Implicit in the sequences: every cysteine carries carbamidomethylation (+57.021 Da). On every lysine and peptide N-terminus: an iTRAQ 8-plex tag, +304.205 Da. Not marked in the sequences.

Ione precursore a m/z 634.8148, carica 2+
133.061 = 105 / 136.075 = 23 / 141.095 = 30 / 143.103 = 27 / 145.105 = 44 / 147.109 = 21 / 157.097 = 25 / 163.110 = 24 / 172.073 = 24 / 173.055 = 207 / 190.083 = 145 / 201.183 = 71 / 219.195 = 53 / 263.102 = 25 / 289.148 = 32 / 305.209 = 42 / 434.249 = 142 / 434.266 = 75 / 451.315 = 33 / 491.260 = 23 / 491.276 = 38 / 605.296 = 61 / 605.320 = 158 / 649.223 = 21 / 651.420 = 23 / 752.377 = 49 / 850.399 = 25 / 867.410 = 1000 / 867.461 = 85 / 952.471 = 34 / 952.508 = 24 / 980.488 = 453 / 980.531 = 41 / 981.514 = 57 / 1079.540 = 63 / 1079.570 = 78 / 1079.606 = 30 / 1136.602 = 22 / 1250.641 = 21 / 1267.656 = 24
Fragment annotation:
* 867.410 = b5+
* 980.488 = b6+
* 173.055 = y2-NH3+
* 605.320 = b3+
* 190.083 = y2+
* 434.249 = b1+
* 133.061 = y1+
* 1079.570 = b7+
* 752.377 = b4+
* 491.276 = b2+
* 289.148 = y3+
* 850.399 = b5-NH3+
* 157.097 = internal VG
* 263.102 = internal FD
* 172.073 = y2-H2O+
* 952.508 = a6+
* 1136.602 = b8+
Candidate: EGNFDLVGN [very strong, 99%]
PTMs: only the fixed ones | Chemical formula: C48[13C]7H85N14[15N]O19 | Monoisotopic mass: 1267.6351 Da | Matched intensity: 73% | Cleavages seen: 8 of 8 | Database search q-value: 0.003

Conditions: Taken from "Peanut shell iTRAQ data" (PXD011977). Biological source: Arachis hypogaea. Recorded for this sample: run type: fraction series; material: shell; extract: high-pH reversed-phase peptide fraction; itraq channels: mixed treatment conditions. The digest was prepared with trypsin. Acquisition instrument: TripleTOF 5600.